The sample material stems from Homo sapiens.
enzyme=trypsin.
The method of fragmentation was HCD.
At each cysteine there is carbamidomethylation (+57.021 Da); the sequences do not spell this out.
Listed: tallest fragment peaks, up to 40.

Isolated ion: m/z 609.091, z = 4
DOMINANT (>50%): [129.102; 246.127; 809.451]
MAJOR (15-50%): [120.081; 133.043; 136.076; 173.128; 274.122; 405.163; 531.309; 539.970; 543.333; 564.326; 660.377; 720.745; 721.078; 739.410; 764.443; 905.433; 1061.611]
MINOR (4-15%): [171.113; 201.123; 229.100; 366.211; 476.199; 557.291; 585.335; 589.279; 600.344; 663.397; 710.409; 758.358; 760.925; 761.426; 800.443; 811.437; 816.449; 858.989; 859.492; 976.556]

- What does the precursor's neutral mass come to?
  A neutral mass of 2432.335 Da follows from (m/z − 1.00728) × 4.

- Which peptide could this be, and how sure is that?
  1. CLMALKVPTTEKPTVTVNFRK (99%)

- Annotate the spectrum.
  {"246.127": "a2", "129.102": "y1-H2O", "809.451": "y14(2+)", "1061.611": "y9", "274.122": "b2", "721.078": "y19(3+) iso1", "120.081": "imm. F", "173.128": "int(TV-CO)", "764.443": "y6", "564.326": "y4", "133.043": "a1", "720.745": "y19(3+)", "539.970": "y14(3+)", "405.163": "b3", "531.309": "y9(2+)", "859.492": "y15(2+) iso1", "816.449": "b7", "476.199": "b4", "800.443": "y14-H2O(2+)", "557.291": "int(PTTEK)", "761.426": "y13(2+) iso1", "858.989": "y15(2+)", "589.279": "b5", "710.409": "y12(2+)", "760.925": "y13(2+)", "663.397": "y5", "201.123": "int(TV)"}

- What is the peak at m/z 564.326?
  m/z 564.326 is y4: the last 4 residues (NFRK), charge 1+.